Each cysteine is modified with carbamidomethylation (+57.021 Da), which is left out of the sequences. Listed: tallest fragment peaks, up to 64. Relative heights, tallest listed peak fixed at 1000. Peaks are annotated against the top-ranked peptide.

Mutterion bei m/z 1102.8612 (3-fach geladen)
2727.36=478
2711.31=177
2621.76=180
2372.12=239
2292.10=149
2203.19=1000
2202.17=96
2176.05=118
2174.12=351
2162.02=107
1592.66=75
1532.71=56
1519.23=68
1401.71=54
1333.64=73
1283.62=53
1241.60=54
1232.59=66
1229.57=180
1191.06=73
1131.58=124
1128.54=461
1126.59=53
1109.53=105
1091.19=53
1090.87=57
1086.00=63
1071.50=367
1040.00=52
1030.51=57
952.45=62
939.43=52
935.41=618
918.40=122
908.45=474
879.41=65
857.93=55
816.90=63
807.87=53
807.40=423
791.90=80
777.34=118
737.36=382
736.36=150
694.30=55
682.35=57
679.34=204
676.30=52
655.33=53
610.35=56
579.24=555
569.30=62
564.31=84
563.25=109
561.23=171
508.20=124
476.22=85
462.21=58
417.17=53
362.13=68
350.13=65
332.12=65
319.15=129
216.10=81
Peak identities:
564.31	y5
679.34	y6 +N(deam)
736.36	y7 +G
807.40	y8 +A
908.45	y9 +T
1071.50	y10 +Y
1128.54	y11 +G
1229.57	y12 +T
857.93	y17(2+)
2162.02	y22
2372.12	y24 +PI
508.20	b5
579.24	b6 +A
676.30	b7 +P
777.34	b8 +T
935.41	b10 +GT
1232.59	b13 +PIS
1333.64	b14 +T
2711.31	y28-NH3
561.23	b6-H2O
Possible identities: {"GTDYAAPTGTPISTTASGVVETTGYTAGN(deam)GNFVK": 0.98}
Mods: deamidation on N29
Calculated mass: 3305.5576 Da
Precursor mass error: +1.3 ppm
Matched intensity: 47%
Backbone bonds with an ion: 17 of 33
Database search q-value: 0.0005
Residues the ladder does not order: G1-A5, G9-T10, P11-I12, T15-S17, G18-T22, G30-K34

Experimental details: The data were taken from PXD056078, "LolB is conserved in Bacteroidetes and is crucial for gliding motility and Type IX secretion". Species sampled: Flavobacterium johnsoniae. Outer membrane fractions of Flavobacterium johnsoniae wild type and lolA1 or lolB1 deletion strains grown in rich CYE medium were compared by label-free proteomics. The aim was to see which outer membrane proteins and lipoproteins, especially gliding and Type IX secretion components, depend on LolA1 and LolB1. Proteolytic enzyme: trypsin. The data come from timsTOF Pro.